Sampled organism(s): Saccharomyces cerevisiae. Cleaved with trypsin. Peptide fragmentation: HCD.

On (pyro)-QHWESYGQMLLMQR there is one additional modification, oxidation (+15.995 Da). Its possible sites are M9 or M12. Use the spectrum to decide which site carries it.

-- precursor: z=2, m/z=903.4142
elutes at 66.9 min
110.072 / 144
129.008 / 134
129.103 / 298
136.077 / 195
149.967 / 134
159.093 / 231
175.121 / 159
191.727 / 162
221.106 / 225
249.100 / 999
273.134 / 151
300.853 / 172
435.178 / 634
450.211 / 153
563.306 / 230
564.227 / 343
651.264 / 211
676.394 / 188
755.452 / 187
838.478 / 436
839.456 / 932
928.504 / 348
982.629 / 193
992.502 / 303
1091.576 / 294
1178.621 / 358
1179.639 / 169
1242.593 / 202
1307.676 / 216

The modification resides on M12; written in full, (pyro)-QHWESYGQMLLM(ox)QR. The ion evidence from y3 at 450.211, y4 at 563.306 and y5 at 676.394 matches a modified M12 and not a modification on M9.

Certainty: 98%
Assignments: H immonium 110.072, Y immonium 136.077, W immonium 159.093, y1 175.121, a2 221.106, b2 249.100, b3 435.178, y3 450.211, y4 563.306, b4 564.227, b5 651.264, y5 676.394, y8 992.502, y9-CH4SO 1091.576, y10 1242.593